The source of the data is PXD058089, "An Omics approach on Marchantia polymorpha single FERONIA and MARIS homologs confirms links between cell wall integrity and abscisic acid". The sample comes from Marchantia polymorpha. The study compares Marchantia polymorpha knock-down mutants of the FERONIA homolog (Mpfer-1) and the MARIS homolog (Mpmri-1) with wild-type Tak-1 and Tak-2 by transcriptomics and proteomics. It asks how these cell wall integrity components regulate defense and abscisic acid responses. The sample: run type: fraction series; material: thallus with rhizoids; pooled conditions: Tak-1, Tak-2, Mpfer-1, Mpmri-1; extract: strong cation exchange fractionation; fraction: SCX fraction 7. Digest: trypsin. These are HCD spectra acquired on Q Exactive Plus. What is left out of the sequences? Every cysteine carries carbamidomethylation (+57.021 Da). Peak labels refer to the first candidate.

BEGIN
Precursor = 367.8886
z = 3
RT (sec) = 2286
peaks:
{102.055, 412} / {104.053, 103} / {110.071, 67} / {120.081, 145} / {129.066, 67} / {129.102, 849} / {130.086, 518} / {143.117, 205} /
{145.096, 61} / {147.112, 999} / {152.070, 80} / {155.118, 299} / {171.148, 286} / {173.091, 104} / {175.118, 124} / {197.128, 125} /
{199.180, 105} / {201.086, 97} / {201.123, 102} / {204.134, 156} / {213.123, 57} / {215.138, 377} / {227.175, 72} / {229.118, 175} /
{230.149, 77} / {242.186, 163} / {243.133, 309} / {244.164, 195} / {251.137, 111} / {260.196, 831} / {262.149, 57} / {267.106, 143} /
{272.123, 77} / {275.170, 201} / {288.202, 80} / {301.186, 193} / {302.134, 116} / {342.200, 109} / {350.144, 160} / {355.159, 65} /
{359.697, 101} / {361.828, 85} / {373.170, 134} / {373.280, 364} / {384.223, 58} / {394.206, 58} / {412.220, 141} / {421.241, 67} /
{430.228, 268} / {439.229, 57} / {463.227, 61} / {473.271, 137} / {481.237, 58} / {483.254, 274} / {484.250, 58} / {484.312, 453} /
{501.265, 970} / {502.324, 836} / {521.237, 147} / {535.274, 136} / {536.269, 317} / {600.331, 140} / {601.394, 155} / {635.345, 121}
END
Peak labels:
147.112	y1
260.196	y2
373.280	y3
502.324	y4
601.394	y5
230.149	b2
301.186	b3
430.228	b4
501.265	b5
251.137	b5++
600.331	b6
129.102	y1-H2O
130.086	y1-NH3
242.186	y2-H2O
484.312	y4-H2O
213.123	b2-NH3
412.220	b4-H2O
483.254	b5-H2O
473.271	a5
145.096	int TA-CO
173.091	int TA
199.180	int IL-CO
201.086	int AE
201.123	int VE-CO
215.138	int EI-CO
227.175	int IL
229.118	int VE
243.133	int EI
272.123	int AEA
302.134	int TAE
342.200	int VEI
373.170	int TAEA
102.055	imm E
What it could be:
1) KTAEAVEILK [99%]
Mods: none
Formula: C49H88N12O16
Bonds covered: 8 of 9
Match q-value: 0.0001
Neutral mass: 1100.644 Da